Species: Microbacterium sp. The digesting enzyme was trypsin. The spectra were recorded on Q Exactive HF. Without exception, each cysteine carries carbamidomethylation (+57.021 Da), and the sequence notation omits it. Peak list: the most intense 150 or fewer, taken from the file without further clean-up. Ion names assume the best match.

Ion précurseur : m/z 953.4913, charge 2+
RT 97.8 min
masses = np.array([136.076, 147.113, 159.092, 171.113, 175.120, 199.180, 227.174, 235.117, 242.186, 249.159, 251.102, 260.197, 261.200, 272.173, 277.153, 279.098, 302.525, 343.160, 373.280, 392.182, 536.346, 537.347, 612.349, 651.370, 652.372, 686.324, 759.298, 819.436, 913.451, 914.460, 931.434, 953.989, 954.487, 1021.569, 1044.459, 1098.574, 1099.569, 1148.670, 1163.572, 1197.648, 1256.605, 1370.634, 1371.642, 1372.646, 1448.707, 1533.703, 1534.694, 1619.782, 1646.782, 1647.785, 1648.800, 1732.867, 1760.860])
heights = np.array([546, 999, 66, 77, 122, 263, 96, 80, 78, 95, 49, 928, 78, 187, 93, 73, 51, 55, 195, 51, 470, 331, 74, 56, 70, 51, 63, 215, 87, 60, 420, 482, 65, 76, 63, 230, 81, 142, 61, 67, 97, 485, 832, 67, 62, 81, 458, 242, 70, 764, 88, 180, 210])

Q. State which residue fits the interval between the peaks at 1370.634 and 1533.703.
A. The gap equals 163.069 and corresponds to tyrosine (Y), which has a residue mass of 163.063.

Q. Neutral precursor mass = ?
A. Evaluating 2 × (m/z − 1.00728) gives 1904.968 Da.

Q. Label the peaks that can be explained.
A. y1 at 147.113, y2 at 260.197, y3 at 373.280, y4 at 536.346, y5 at 651.370, b2 at 171.113, b4 at 343.160, b7 at 759.298, b12 at 1370.634, b13 at 1533.703, b14 at 1646.782, y2-H2O at 242.186, int LI-CO at 199.180, int LI at 227.174, int YL-CO at 249.159, int DY-CO at 251.102, int YL at 277.153, int DY at 279.098, int DYL at 392.182, imm Y at 136.076, imm W at 159.092, y2 isotope at 261.200, y4 isotope at 537.347

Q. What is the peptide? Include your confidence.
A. LGGDDWDQRLVDYLIK
Confidence: almost certain
Alternative assignments: n/a

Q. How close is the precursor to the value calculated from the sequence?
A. Calc. m/z 953.4889, error +2.5 ppm.